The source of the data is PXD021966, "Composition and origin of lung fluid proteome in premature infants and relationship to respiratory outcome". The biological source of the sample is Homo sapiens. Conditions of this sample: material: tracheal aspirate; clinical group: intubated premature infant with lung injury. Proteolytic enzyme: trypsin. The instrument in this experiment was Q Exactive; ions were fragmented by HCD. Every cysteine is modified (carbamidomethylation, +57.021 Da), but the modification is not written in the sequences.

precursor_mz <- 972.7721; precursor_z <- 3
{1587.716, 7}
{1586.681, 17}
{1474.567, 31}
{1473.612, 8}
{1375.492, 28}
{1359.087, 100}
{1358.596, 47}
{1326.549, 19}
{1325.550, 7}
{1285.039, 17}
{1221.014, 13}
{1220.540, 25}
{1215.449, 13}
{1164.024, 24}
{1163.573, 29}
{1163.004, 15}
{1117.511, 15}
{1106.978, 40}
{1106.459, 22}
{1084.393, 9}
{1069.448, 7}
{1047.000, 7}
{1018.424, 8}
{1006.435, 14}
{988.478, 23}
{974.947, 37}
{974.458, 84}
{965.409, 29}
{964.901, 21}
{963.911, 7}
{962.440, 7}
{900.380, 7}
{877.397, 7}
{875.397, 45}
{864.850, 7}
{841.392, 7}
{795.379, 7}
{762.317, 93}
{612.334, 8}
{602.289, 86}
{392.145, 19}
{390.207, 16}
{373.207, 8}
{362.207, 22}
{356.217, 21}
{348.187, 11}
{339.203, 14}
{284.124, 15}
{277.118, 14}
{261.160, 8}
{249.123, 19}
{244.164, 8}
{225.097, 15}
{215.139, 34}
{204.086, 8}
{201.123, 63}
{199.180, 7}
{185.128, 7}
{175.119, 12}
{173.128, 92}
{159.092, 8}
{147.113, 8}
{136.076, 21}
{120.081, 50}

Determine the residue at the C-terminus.
Arginine (R)

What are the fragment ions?
y1	175.119
y3	390.207
y5	602.289
y6	762.317
y7	875.397
y8	988.478
y9	1117.511
y18++	1106.459
y19++	1163.004
y20++	1220.540
y21++	1285.039
y22++	1358.596
b2	201.123
b3	348.187
b15++	900.380
b16++	964.901
b9-H2O	1018.424
a2	173.128
int(FE-CO)	249.123
int(FE)	277.118
int(ELL)	356.217
int(FED)	392.145
imm. F	120.081
imm. Y	136.076
b16++ isotope	965.409
y22++ isotope	1359.087

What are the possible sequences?
* TVFEDLSDEAERDEYELLCPDNTR, probability 99%